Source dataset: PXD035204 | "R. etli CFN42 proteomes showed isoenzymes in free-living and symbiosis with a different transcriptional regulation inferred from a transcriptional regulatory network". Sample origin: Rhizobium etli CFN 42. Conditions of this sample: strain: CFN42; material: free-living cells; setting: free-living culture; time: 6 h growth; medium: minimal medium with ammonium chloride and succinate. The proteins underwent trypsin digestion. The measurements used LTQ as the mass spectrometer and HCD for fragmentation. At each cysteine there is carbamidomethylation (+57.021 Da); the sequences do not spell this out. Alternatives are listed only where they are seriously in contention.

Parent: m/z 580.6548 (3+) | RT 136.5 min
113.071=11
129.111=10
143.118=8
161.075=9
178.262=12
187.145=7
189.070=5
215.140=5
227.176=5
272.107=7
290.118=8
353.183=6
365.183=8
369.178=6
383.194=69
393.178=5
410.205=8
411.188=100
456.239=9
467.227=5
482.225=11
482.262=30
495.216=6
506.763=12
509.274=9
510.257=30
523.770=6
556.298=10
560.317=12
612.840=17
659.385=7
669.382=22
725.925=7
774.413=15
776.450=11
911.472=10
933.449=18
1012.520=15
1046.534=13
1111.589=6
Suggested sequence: GMTLLLVTHDVSLANR
Estimated probability: 99%
PTMs: none; Elemental formula: C75H130N22O23S; Calculated monoisotopic mass: 1738.9400 Da; Error: +1.5 ppm; Protein match: ABC transporter, ATP-binding protein (Involved in lysophospholipase L1 biosynthesis) (RHE_CH03938, Q2K3A3); Protein's organism: Rhizobium etli; Measured neutral mass: 1738.943 Da
Annotation:
  560.317 y5
  659.385 y6
  774.413 y7
  911.472 y8
  456.239 y8^2+
  1012.520 y9
  506.763 y9^2+
  1111.589 y10
  556.298 y10^2+
  612.840 y11^2+
  669.382 y12^2+
  725.925 y13^2+
  776.450 y14^2+
  189.070 b2
  290.118 b3
  272.107 b3-H2O
  161.075 a2